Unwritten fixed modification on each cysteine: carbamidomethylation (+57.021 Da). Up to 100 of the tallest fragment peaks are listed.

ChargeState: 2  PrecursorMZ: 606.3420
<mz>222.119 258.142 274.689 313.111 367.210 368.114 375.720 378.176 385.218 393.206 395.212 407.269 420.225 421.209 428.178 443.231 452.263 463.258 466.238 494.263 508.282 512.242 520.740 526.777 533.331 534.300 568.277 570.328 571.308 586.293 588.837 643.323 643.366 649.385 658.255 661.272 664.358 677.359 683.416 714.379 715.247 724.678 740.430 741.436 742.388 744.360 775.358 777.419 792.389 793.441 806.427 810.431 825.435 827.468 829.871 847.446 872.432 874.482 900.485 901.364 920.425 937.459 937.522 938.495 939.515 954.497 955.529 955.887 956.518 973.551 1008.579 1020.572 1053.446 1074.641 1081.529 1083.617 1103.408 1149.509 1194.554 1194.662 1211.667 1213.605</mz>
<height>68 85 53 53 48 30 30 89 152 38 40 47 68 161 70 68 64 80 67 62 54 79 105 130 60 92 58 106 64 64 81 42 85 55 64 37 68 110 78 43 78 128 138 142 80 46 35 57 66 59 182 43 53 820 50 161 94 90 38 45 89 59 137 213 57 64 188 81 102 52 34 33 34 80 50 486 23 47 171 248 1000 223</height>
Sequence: GAKQSGLYFIK (prob. 0.99)
Formula: C57H90N14O15 | Calculated mass: 1210.6710 Da | Precursor mass error: -1.3 ppm | Bond coverage: 7 of 10 | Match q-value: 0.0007 | Protein match: Fibrinogen gamma chain (FGG, P02679) | Protein positions: 186-196 | Observed mass: 1210.669 Da
Fragment assignments: 367.210 b4-H2O | 385.218 b4 | 407.269 y3 | 421.209 int. SGLY | 512.242 b6-NH3 | 570.328 y4 | 683.416 y5 | 740.430 y6 | 810.431 y7-NH3 | 827.468 y7 | 937.522 y8-H2O | 938.495 y8-NH3 | 955.529 y8 | 1083.617 y9

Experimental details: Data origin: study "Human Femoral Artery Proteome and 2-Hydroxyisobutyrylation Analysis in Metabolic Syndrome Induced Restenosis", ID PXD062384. The analysed material came from Homo sapiens. Protein digestion was performed with trypsin. The instrument in this experiment was timsTOF Pro. Processing: isotope clusters collapsed and converted to charge 1; other peaks left as measured.